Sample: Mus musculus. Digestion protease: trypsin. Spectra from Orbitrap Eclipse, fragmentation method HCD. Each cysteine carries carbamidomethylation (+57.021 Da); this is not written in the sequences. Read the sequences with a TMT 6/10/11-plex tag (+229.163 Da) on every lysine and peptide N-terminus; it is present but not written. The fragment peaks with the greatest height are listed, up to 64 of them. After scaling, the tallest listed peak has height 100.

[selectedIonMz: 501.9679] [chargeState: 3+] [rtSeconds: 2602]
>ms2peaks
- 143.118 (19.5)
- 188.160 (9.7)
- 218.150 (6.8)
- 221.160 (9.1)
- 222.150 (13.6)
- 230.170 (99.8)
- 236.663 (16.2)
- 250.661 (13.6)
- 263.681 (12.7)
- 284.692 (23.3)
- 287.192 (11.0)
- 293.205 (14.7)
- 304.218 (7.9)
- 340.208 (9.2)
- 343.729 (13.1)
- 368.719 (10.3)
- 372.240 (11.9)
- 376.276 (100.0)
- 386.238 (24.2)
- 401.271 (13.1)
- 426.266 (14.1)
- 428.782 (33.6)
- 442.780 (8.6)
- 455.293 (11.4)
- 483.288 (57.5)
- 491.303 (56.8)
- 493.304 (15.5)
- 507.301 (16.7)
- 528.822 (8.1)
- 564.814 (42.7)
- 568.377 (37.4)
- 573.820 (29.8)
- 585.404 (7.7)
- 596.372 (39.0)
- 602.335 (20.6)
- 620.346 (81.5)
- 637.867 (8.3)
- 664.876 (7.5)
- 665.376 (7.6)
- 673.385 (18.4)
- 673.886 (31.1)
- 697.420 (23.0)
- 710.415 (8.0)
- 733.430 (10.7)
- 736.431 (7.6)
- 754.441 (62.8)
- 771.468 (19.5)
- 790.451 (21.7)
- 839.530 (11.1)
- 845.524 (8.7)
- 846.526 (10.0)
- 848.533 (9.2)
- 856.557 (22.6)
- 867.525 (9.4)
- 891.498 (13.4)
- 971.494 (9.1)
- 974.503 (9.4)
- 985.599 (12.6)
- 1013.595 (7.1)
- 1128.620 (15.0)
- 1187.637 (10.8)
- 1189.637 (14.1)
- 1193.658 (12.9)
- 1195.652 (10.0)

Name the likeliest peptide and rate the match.
GRGITGIEDK
Match probability: 99%

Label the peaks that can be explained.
{"222.150": "b2++", "230.170": "intact tag", "250.661": "b3++", "287.192": "b1", "376.276": "y1", "386.238": "b6++", "426.266": "b2-NH3", "442.780": "b7++", "483.288": "b3-NH3", "491.303": "y2", "507.301": "b8++", "564.814": "b9++", "596.372": "b4-NH3", "602.335": "y3-H2O", "620.346": "y3", "697.420": "b5-NH3", "733.430": "y4", "754.441": "b6-NH3", "771.468": "b6", "790.451": "y5", "867.525": "b7-NH3", "891.498": "y6", "985.599": "a8", "1013.595": "b8", "1128.620": "b9"}

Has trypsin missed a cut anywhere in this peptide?
Yes, 1: after R2.

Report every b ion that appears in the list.
b1, b2, b3, b6, b7, b8 and b9.